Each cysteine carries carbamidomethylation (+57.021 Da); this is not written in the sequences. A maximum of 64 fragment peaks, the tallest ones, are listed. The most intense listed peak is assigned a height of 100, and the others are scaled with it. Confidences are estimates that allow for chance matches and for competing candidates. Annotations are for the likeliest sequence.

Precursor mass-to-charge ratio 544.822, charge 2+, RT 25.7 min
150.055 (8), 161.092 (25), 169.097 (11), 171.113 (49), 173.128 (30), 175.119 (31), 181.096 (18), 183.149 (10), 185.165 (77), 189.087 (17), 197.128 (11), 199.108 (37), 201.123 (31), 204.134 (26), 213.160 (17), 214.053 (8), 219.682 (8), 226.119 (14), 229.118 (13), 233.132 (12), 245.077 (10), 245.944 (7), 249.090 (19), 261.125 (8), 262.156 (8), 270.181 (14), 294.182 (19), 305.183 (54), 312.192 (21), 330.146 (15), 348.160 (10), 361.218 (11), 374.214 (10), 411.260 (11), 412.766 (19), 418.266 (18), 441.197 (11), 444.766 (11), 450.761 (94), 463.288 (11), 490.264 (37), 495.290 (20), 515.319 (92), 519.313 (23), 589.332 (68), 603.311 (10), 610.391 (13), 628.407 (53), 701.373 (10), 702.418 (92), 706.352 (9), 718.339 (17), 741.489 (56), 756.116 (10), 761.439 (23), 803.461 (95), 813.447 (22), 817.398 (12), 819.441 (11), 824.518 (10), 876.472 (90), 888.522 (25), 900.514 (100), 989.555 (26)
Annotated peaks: 204.134 y2 +GK, 305.183 y3 +T, 418.266 y4 +L, 515.319 y5 +P, 628.407 y6 +L, 741.489 y7 +I, 888.522 y8 +M[Oxidation], 444.766 y8++, 495.290 y9++ +T, 201.123 b2 +VT, 348.160 b3 +M[Oxidation], 610.391 y6-H2O, 412.766 y8-CH4SO++, 463.288 y9-CH4SO++, 330.146 b3-H2O, 173.128 a2, 294.182 int PLT-H2O, 312.192 int PLT, 374.214 int M[Oxidation]IL
Top candidate: VTM[Oxidation]ILPLTGK - 0.99
Formula: C49H89N11O14S
Share of listed intensity explained: 30%
Cleavages seen: 8 of 9
Measured neutral mass: 1087.629 Da
Residues the ladder does not order: G9-K10

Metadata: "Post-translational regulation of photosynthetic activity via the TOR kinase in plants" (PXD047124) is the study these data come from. The biological material was derived from Nicotiana benthamiana. The protein sample was treated with trypsin for digestion. MS/MS on Q Exactive, fragmentation by HCD.